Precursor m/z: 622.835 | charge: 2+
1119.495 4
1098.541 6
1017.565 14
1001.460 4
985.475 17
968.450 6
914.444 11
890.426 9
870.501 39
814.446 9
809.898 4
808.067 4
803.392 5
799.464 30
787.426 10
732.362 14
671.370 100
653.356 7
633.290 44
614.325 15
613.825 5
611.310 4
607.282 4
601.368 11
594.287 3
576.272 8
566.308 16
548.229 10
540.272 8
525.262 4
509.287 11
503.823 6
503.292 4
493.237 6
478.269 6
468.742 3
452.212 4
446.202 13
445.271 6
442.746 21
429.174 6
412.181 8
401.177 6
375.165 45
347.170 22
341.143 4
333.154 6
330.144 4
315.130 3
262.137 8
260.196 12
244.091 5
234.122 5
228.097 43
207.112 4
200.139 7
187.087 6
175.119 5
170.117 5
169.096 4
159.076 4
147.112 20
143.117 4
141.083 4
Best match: [Acetyl]-ANFAKPENALK
ID confidence: 99%
Other candidates: nothing close
Monoisotopic mass: 1243.6561 Da; Share of listed intensity explained: 63%; Bond coverage: 8 of 10; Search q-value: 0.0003
Interpreted peaks:
147.11 y1
200.14 AK internal
228.10 b2
244.09 EN internal
260.20 y2
315.13 ENA internal
333.15 NFA internal
341.14 PEN internal
347.17 a3
375.17 b3
412.18 PENA internal
429.17 b4-NH3
445.27 y4
446.20 b4
493.24 b9 2+
509.29 y9 2+
525.26 PENAL internal
566.31 y10 2+
613.83 p-H2O 2+
614.33 p-NH3 2+
653.36 y6-H2O
671.37 y6
799.46 y7
870.50 y8
968.45 b9-NH3
985.48 b9
1017.57 y9

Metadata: The sample analysed here came from Arabidopsis thaliana. Sample conditions: strain: PSB-D cell culture; material: cell suspension culture cells. Proteins were proteolysed with trypsin. Instrument | Q Exactive.